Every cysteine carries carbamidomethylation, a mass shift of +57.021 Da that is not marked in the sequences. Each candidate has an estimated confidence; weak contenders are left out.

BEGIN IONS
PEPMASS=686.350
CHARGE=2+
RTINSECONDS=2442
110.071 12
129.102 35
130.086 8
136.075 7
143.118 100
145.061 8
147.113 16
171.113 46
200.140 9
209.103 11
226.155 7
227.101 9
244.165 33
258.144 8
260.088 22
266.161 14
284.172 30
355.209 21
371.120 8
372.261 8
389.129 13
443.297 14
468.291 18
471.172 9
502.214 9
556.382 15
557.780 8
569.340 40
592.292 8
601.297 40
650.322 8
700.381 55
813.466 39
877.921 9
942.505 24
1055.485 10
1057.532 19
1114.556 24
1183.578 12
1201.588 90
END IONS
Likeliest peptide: AVSGDELMTLAHK (secure)
Chemical formula: C58H98N16O20S; Calculated monoisotopic mass: 1370.6864 Da; Bonds covered: 11 of 12; Taxon: Homo sapiens; Precursor neutral mass: 1370.685 Da; Order taken from the database: A1-V2
Explained peaks:
y1 +K: 147.11
y2 +H: 284.17
y3 +A: 355.21
y4 +L: 468.29
y5 +T: 569.34
y6 +M: 700.38
y7 +L: 813.47
y8 +E: 942.51
y9 +D: 1057.53
y10 +G: 1114.56
y10++: 557.78
y11 +S: 1201.59
y11++: 601.30
b2 +AV: 171.11
b3 +S: 258.14
y1-H2O: 129.10
y1-NH3: 130.09
y2-H2O: 266.16
y11-H2O: 1183.58
y11-H2O++: 592.29
a2: 143.12
int(SG): 145.06
int(AH): 209.10
int(SGD): 260.09
int(SGDE): 389.13
imm. H: 110.07

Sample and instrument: The sample comes from Homo sapiens. Acquired with HCD fragmentation.